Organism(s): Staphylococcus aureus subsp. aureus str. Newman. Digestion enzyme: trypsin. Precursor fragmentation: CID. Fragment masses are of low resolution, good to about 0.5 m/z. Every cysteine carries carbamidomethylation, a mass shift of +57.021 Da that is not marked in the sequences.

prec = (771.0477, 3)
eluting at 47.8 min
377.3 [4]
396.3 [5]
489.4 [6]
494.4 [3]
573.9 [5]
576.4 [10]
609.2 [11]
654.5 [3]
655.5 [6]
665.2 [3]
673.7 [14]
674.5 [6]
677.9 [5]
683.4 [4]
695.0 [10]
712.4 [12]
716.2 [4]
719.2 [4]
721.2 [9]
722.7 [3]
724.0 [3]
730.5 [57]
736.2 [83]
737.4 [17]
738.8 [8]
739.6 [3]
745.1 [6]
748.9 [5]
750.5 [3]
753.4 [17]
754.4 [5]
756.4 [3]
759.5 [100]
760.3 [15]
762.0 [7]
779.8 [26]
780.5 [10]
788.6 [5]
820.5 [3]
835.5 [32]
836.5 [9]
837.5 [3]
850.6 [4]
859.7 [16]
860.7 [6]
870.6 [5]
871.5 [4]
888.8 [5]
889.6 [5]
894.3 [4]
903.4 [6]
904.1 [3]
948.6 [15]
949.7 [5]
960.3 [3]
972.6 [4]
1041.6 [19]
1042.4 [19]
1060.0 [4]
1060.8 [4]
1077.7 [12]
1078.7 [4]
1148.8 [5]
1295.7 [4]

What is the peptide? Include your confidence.
1. QTPAHHTDKFAELVCSNSLR: near certain

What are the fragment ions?
y4 = 489.4 | y5 = 576.4 | b12-H2O++ = 673.7 | y18+++ = 695.0 | y12++ = 712.4 | y6 = 736.2 | y6 isotope = 737.4 | b7-NH3 = 756.4 | b14++ = 788.6 | y14++ = 820.5 | y7 = 835.5 | y7 isotope = 836.5 | b15-H2O++ = 859.7 | y8 = 948.6 | y8 isotope = 949.7 | y18++ = 1041.6 | y9 = 1077.7 | y9 isotope = 1078.7 | y10 = 1148.8 | y11 = 1295.7

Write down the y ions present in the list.
y4, y5, y6, y7, y8, y9, y10, y11, y12, y14 and y18.

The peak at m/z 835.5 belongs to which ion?
You are looking at y7 at m/z 835.5, which corresponds to the last 7 residues (VCSNSLR), charge 1+.